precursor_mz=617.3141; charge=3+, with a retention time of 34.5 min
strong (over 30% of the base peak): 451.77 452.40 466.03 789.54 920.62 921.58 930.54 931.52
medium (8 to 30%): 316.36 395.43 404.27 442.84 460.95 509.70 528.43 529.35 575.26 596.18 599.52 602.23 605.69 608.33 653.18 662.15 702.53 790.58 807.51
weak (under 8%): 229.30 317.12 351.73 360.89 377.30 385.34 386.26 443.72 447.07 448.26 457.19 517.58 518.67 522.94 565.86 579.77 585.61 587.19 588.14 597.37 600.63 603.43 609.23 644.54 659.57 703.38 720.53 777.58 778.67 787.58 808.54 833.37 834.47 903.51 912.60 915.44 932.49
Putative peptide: (+229.16)-GSSSTASLPMSSPQQR (probable, 90%)
Share of listed intensity explained: 57% | From protein: Popeye domain-containing protein 1 (Popdc1, Q9ES83) | Species: Mus musculus | Neutral mass: 1848.920 Da | Stretches of unproven order: G1-A6, P13-R16
Peak identities: y4 528.43 | y6 702.53 | y8 930.54 | y8++ 466.03 | b6 720.53 | b7 807.51 | b7++ 404.27 | b8 920.62 | b8++ 460.95 | b9++ 509.70 | b10++ 575.26 | b12++ 662.15 | b7-H2O 789.54 | b8-H2O++ 451.77 | b12-H2O++ 653.18 | y6 iso1 703.38 | b7-H2O iso1 790.58 | b7 iso1 808.54 | b8 iso1 921.58

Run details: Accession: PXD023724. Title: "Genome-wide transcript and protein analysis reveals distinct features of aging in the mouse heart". The sample was prepared from Mus musculus. Conditions of this sample: strain: Diversity Outbred; material: heart; mixed in run: 10 mice of ages 6, 12 and 18 months, both sexes. The proteins had been digested by trypsin. Mass spectrometer Orbitrap Fusion, fragmentation CID. Fragment m/z values are accurate only to about 0.5.